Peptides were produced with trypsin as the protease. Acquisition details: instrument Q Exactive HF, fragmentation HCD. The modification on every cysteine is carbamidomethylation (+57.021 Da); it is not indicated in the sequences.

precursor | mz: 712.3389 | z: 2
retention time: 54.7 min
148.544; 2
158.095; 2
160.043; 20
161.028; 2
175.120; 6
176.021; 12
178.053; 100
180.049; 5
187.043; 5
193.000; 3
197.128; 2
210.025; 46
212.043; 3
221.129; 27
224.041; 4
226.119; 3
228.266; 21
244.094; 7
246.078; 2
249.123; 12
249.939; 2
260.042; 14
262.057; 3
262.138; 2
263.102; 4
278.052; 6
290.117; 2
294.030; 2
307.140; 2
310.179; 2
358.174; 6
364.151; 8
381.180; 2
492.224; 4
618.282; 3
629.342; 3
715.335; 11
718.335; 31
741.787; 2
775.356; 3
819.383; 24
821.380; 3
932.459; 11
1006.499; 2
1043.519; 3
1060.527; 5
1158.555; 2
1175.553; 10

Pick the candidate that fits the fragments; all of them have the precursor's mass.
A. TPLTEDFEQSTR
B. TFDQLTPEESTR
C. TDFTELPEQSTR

TFDQLTPEESTR, option B. Series b and y, matched ions: 1 for A, 8 for B and 3 for C.

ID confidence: 0.99
Annotated peaks: 158.095: y1-NH3, 175.120: y1, 221.129: a2, 249.123: b2, 364.151: b3, 718.335: y6, 819.383: y7, 932.459: y8, 1060.527: y9, 1175.553: y10